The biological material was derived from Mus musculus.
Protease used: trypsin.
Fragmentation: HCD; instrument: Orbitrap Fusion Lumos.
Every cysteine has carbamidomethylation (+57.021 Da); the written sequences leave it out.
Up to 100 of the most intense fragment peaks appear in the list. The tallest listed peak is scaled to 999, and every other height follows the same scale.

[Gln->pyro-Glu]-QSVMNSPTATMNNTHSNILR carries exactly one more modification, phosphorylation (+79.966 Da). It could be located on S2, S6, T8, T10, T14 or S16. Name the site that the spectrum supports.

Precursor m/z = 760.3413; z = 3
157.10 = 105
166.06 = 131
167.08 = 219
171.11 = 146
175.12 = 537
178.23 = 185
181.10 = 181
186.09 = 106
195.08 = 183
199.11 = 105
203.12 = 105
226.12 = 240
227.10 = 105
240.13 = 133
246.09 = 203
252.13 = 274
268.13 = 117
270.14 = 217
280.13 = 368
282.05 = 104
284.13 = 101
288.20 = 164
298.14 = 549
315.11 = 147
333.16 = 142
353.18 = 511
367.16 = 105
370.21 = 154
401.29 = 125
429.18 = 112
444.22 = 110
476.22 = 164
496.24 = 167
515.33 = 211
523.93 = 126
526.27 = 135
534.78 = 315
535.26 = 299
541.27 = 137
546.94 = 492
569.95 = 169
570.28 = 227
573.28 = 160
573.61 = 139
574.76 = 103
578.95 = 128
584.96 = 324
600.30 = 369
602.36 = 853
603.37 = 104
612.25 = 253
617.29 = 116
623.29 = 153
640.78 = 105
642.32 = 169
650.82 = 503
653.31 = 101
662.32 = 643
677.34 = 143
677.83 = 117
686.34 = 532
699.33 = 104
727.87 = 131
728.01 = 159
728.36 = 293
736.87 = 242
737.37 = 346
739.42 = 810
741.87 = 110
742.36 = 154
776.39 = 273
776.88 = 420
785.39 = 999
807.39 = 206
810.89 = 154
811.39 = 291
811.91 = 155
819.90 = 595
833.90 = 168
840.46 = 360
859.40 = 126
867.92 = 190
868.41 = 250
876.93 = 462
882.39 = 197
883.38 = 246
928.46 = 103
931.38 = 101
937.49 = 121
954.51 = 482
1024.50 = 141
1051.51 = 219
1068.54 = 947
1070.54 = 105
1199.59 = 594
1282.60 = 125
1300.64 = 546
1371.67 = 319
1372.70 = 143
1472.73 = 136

With the modification on S6 there is a fit to y_13++ at 736.87, y_14++ at 785.39 and y_13 at 1472.73; with it on T8 there is not. The assignment to S6 agrees with b_3 at 298.14 and b_4 at 429.18, while the assignment to S2 does not. When tested against y_12++ at 686.34, y_14++ at 785.39 and y_11 at 1300.64, the placement at S6 holds and the placement at T10 does not. It is on S6, making the peptide [Gln->pyro-Glu]-QSVMNS[Phospho]PTATMNNTHSNILR.

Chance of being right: 0.90
Annotation:
int PT-CO 171.11
y_1 175.12
int PT-H2O 181.10
int PT 199.11
int MN 246.09
a_3 270.14
b_3-H2O 280.13
int NS[Phospho] 282.05
y_2 288.20
b_3 298.14
y_6++ 370.21
y_3 401.29
b_4 429.18
y_4 515.33
y_9-NH3++ 526.27
y_9++ 534.78
y_10++ 600.30
y_5 602.36
b_6-H3PO4 612.25
y_11-NH3++ 642.32
y_11++ 650.82
y_12-H2O++ 677.34
y_12-NH3++ 677.83
y_12++ 686.34
y_13-H2O++ 727.87
y_13-NH3++ 728.36
y_13++ 736.87
y_13++ M+1 737.37
y_6 739.42
y_14-H2O++ 776.39
y_14-NH3++ 776.88
y_14++ 785.39
y_15-H3PO4++ 819.90
y_7 840.46
y_16-H3PO4++ 876.93
y_8-NH3 937.49
y_8 954.51
y_9 1068.54
y_10 1199.59
y_11 1300.64
y_12 1371.67
y_13 1472.73